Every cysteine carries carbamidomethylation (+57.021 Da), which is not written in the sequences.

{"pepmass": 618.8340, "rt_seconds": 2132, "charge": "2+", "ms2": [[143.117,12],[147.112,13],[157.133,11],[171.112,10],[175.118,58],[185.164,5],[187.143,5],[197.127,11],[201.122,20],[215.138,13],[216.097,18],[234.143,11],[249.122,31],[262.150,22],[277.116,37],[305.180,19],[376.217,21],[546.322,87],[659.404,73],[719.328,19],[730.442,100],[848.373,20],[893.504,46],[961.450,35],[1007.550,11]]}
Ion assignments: y1 +K 147.112, y2 +S 234.143, y3 +A 305.180, y4 +A 376.217, y6 +GL 546.322, y7 +I 659.404, y8 +A 730.442, y9 +Y 893.504, y10 +N 1007.550, int(IG-CO) 143.117, int(IG) 171.112, int(TN) 216.097
Shortlist:
  GATNYAIGLAASK: 99%
Mods: none
Molecular formula: C54H89N15O18
Calculated monoisotopic mass: 1235.6510 Da
Explained intensity: 59%
Cleavages seen: 9 of 12
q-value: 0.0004
Measured neutral mass: 1235.653 Da
Order not fixed by the main ion series: G1-T3, G8-L9

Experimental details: Recorded for this sample: organism: Homo sapiens; material: dental calculus (ancient). Proteolytic enzyme: trypsin. Acquired on Q Exactive HF.